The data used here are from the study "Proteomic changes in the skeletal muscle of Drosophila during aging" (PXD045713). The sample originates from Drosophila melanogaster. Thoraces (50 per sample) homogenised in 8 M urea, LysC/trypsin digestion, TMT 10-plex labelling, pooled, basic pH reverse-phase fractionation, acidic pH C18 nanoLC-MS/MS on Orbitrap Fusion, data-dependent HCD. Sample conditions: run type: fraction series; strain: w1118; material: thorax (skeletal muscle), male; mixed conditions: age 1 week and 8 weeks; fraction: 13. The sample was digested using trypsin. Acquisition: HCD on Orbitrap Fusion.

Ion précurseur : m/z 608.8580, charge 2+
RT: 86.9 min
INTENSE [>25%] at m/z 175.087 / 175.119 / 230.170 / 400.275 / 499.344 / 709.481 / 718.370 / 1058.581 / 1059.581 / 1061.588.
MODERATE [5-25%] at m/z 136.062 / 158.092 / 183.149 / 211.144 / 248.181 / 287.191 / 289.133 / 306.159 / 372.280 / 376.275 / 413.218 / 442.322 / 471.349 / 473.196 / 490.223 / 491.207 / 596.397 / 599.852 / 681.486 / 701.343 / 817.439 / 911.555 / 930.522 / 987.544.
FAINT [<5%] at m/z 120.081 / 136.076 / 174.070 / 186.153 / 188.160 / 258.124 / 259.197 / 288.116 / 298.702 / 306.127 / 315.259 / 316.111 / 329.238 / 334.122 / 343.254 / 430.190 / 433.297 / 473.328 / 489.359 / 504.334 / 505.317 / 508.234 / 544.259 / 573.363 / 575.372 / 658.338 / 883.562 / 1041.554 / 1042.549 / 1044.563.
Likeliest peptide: (tmt)-GLVPLW(ox)MR - 0.99
Formula: C54[13C]4H94N13[15N]O12S
Theoretical neutral mass: 1215.7001 Da
Intensity explained: 62%
Ions assigned: 158.09 [y1-17] | 175.12 [y1] | 183.15 [internal PL-28] | 211.14 [internal PL] | 230.17 [intact tag] | 259.20 [a1] | 287.19 [b1] | 289.13 [y2-17] | 306.13 [internal W(ox)M-28] | 306.16 [y2] | 334.12 [internal W(ox)M] | 372.28 [a2] | 400.28 [b2] | 413.22 [internal PLW(ox)] | 471.35 [a3] | 490.22 [y3-18] | 491.21 [y3-17] | 499.34 [b3] | 508.23 [y3] | 544.26 [internal PLW(ox)M] | 596.40 [b4] | 599.85 [p-18^2] | 681.49 [a5] | 701.34 [y5-17] | 709.48 [b5] | 718.37 [y5] | 817.44 [y6] | 883.56 [a6] | 911.56 [b6] | 930.52 [y7]